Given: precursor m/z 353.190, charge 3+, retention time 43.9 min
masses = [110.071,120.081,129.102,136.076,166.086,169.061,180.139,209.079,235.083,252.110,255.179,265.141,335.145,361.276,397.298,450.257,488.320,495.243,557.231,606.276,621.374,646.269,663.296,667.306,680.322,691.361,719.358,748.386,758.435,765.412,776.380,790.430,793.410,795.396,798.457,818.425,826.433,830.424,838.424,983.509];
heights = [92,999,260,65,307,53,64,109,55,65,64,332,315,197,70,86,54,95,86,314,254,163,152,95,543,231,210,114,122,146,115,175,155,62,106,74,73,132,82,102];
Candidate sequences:
1) GQNHSRIVF	99%
Modified residues: none | Elemental formula: C46H72N16O13 | Theoretical neutral mass: 1056.5465 Da | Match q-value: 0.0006 | Protein match: Gem-associated protein 5 (GEMIN5, Q8TEQ6) | Taxon: Homo sapiens | Precursor neutral mass: 1056.548 Da | Order taken from the database: G1-N3, S5-R6
Assigned peaks: 110.07 -> Imm-H | 120.08 -> Imm-F | 166.09 -> y1 | 169.06 -> b2-NH3 | 252.11 -> int(NH) | 495.24 -> int(NHSR) | 621.37 -> y5 | 663.30 -> b6-NH3 | 680.32 -> b6 | 758.44 -> y6 | 765.41 -> a7 | 776.38 -> b7-NH3 | 793.41 -> b7 | 983.51 -> y8-NH3

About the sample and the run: The sample under study is from Homo sapiens. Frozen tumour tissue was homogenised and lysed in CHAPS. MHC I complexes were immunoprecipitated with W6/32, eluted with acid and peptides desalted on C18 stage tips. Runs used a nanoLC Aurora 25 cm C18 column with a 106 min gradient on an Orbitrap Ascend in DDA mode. Experimental condition: material: primary tumor tissue (colon); clinical group: colorectal adenocarcinoma; extract: HLA class I peptides (W6/32 immunoprecipitation). The peptides were analyzed without enzymatic digestion. The instrument was Orbitrap Ascend.